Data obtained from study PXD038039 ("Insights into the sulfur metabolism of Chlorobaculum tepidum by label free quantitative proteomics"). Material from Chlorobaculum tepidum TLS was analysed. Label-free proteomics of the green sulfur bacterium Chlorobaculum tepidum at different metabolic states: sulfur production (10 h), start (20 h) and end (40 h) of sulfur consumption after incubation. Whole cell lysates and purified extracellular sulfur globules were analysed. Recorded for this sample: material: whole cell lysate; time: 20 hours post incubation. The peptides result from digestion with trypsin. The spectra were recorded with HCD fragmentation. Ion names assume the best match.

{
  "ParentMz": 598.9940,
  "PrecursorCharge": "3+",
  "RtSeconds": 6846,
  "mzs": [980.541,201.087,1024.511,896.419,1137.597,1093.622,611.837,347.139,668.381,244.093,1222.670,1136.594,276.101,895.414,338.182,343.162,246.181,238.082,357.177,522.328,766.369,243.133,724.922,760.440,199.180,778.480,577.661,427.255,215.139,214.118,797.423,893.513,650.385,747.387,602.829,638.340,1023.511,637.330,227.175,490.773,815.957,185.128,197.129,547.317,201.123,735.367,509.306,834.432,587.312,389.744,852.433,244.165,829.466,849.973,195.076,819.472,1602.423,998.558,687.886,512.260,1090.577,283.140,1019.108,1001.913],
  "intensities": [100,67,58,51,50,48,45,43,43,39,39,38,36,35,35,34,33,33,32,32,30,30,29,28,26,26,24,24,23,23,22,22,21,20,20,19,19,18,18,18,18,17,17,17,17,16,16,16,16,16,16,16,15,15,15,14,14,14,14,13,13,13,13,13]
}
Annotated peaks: {"246.181": "y2", "276.101": "b2", "283.140": "b3-CH4SO", "347.139": "b3", "389.744": "y6++", "427.255": "int(ALIE)", "490.773": "y8++", "509.306": "b5-CH4SO", "522.328": "y4", "547.317": "y9++", "577.661": "prec-CH4SO+++", "602.829": "y10-H2O++", "611.837": "y10++", "637.330": "b11++", "650.385": "y5", "668.381": "y11++", "724.922": "y12++", "760.440": "y13++", "778.480": "y6", "797.423": "b7-H2O", "815.957": "y14-NH3++", "893.513": "y7", "980.541": "y8", "1093.622": "y9", "1222.670": "y10"}
Plausible peptides:
1) M[+15.9949]QALIEISDKQYLVK 99%
Theoretical neutral mass: 1793.9597 Da
Mass error: +0.2 ppm
Share of listed intensity explained: 44%
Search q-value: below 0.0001
Source protein: Large ribosomal subunit protein bL21 (rplU, Q8KCB8)
Observed mass: 1793.960 Da
Order not shown by the fragments: M1-Q2, Y12-L13, V14-K15
Likely co-fragmented peptide: AEVNEILKEEGLEYR, charge 3, m/z 597.98; its peaks: b2 201.087, y2 338.182, y6 766.369, y7 895.414, y8 1023.511, y9 1136.594